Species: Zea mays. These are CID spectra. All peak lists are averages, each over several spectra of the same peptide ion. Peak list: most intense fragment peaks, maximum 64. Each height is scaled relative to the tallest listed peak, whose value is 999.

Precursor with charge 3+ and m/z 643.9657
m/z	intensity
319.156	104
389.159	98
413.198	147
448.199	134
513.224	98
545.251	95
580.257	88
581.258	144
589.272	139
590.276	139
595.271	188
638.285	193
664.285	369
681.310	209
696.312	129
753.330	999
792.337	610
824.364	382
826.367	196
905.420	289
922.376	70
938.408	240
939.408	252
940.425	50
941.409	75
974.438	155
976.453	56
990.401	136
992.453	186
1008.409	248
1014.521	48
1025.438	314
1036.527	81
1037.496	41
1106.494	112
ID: KQYEDQLSNAGTFEGDK
Assignment confidence: 0.99
Formula: C82H124N22O32
Order not fixed by the main ion series: K1-D5, G15-K17
Peak labels: 319.156: y3+, 448.199: y4+, 513.224: y10++, 580.257: b10-H2O++, 589.272: b10++, 595.271: y5+, 638.285: p-NH3+++, 664.285: b5+, 696.312: y6+, 753.330: y7+, 792.337: b6+, 824.364: y8+, 905.420: b7+, 938.408: y9+, 939.408: y9+ M+1, 940.425: y9+ M+2, 974.438: b8-H2O+, 992.453: b8+, 1008.409: y10-NH3+, 1025.438: y10+, 1106.494: b9+